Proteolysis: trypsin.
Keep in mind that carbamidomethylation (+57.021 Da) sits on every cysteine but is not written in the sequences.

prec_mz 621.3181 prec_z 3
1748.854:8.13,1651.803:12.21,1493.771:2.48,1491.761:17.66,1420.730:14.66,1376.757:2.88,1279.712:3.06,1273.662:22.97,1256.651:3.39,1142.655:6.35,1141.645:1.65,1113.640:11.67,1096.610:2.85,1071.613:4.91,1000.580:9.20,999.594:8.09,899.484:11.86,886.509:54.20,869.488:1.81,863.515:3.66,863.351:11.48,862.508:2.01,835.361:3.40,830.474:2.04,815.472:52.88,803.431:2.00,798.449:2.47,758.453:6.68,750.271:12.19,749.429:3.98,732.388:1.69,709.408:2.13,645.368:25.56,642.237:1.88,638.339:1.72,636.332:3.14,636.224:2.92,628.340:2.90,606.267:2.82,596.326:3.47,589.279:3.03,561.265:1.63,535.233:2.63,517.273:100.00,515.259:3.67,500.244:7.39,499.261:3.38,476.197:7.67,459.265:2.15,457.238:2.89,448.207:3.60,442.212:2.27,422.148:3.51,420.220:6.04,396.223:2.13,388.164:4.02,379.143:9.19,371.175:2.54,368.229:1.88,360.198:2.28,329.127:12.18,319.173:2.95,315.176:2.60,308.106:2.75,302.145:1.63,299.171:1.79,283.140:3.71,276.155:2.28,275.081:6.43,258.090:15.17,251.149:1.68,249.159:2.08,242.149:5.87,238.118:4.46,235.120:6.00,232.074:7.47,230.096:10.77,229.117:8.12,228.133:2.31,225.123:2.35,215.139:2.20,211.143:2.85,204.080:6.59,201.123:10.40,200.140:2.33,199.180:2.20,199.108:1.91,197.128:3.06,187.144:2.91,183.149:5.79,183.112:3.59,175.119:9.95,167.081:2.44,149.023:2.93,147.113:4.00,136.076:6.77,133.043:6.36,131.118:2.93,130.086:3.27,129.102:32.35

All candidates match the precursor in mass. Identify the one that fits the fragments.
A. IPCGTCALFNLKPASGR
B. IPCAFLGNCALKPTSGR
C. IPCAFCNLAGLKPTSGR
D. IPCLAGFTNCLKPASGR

Best fit: C
Match counts for b and y ions: 7 for A, 15 for B, 20 for C and 7 for D.

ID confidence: 99%
Annotation: y5 517.27, y9 886.51, y8 815.47, y6 645.37, y12 1273.66, y14 1491.76, internal-PC 258.09, y13 1420.73, y15 1651.80, internal-PCAFCN 750.27, internal-PCA 329.13, y11 1113.64, b7 863.35, internal-PC-CO 230.10, y1 175.12, internal-CAF 379.14, y16 1748.85, y10 999.59, internal-PCAF 476.20, internal-CA 232.07, y5-NH3 500.24, y7 758.45, internal-CA-CO 204.08, internal-CN 275.08, imm(C(cam)) 133.04, y4 420.22, a2 183.15, internal-CNL 388.16, internal-FCN 422.15, a7 835.36, y12-NH3 1256.65, y5-H2O 499.26, b5 589.28, y3 319.17, internal-PCAFC 636.22, y6-NH3 628.34, b2 211.14, y11-NH3 1096.61, internal-FC 308.11, internal-FCNL 535.23, b3 371.18, y8-NH3 798.45, internal-NL-CO 200.14, internal-NL 228.13, b4 442.21, internal-PT 199.11, y9-NH3 869.49, internal-NLA 299.17, y3-NH3 302.15
Probable second peptide in the scan: LQLEPHAAHLLYIANR, charge 3, m/z 620.35; its peaks: b2 242.15, y3 360.20, y6 749.43, y7 862.51, y10 1141.65